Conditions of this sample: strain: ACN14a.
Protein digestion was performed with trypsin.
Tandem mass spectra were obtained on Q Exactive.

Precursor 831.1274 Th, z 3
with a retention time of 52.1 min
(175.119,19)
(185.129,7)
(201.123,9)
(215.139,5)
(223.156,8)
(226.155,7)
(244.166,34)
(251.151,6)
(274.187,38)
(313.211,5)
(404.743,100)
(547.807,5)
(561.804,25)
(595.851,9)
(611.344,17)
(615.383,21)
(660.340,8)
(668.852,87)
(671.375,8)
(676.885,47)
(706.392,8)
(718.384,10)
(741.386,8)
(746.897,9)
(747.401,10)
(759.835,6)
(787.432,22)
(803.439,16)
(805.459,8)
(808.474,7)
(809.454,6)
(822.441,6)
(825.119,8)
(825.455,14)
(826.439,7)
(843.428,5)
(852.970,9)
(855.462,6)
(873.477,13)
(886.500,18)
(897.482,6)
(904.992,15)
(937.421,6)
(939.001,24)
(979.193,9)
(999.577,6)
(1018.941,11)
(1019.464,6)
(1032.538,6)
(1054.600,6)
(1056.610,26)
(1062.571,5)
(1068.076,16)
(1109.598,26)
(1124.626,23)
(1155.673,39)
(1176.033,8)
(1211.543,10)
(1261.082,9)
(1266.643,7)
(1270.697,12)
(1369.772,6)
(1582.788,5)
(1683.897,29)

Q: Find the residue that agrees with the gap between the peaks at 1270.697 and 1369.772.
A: Observed 99.075, residue mass 99.068, matched to valine (V).

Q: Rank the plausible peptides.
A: {"RRPAIVDGQEVDVGLVGDIVEVR": 0.99}

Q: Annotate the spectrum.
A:
175.119 → y1
185.129 → int AI
274.187 → y2
313.211 → b2
404.743 → b7++
561.804 → b10++
611.344 → b11++
615.383 → y5
660.340 → b12-NH3++
668.852 → b12++
718.384 → b13++
741.386 → y14-NH3++
746.897 → b14++
747.401 → b14++ 13C
787.432 → y7
803.439 → b15++
808.474 → b7
825.119 → prec-H2O+++
825.455 → prec-NH3+++
852.970 → b16++
886.500 → y8
939.001 → b18++
999.577 → y9
1056.610 → y10
1109.598 → b21++
1155.673 → y11
1270.697 → y12
1369.772 → y13
1683.897 → y16

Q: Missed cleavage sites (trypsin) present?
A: 1 altogether: after R1.

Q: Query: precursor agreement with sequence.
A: With a calculated m/z of 831.1258, the error comes to +2.0 ppm.

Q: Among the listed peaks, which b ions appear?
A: b2, b7, b10, b11, b12, b13, b14, b15, b16, b18 and b21.

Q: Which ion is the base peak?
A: m/z 404.743 is labelled b7++, which refers to the first 7 residues (RRPAIVD), charge 2+.